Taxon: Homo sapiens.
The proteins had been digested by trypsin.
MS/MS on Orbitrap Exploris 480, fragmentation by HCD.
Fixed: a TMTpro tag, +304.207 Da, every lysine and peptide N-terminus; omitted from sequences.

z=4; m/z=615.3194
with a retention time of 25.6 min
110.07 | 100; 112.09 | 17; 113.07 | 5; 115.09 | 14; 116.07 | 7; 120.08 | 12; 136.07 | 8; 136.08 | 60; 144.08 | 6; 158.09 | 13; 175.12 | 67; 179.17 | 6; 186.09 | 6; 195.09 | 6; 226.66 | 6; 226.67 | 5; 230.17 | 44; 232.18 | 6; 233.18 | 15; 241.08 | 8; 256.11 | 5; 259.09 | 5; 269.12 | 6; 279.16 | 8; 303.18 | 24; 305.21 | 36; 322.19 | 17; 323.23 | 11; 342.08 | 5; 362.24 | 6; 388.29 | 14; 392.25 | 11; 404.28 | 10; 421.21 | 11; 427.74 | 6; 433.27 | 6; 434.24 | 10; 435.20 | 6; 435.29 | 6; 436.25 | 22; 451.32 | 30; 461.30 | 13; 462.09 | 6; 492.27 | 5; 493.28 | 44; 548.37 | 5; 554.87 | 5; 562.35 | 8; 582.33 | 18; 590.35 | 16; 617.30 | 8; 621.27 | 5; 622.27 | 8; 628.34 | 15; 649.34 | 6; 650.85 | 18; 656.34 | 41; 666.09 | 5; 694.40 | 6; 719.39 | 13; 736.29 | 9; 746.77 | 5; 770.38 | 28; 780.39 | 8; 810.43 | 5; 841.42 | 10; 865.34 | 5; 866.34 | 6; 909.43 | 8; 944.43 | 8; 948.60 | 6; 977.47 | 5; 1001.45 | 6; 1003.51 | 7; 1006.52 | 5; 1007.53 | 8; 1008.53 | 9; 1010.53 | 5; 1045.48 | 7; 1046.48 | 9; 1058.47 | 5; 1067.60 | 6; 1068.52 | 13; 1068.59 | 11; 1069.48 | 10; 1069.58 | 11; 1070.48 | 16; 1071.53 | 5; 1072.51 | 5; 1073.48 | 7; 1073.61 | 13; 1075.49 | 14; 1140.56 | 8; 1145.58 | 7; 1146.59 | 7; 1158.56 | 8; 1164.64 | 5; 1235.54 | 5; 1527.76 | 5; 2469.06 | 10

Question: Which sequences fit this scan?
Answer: MGYNACTLHGGKGQEQR (99%)

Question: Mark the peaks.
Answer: [(175.12, "y1"), (303.18, "y2"), (617.30, "y5"), (582.33, "y8^2"), (650.85, "y9^2"), (434.24, "y9^3"), (436.25, "b1"), (493.28, "b2"), (656.34, "b3"), (770.38, "b4"), (841.42, "b5"), (944.43, "b6"), (1045.48, "b7"), (1158.56, "b8"), (158.09, "y1-17"), (628.34, "a3"), (186.09, "int(NA)"), (195.09, "int(HG)"), (110.07, "immonium H"), (112.09, "immonium R-17"), (136.08, "immonium Y"), (305.21, "cleaved tag"), (1046.48, "b7 iso1")]

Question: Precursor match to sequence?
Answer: Theory gives m/z 615.3198; the error is then -0.7 ppm.

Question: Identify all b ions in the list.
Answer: b1, b2, b3, b4, b5, b6, b7 and b8.

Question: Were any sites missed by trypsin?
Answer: The number of missed sites is 1: after K12.

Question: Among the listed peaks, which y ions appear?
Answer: y1, y2, y5, y8 and y9.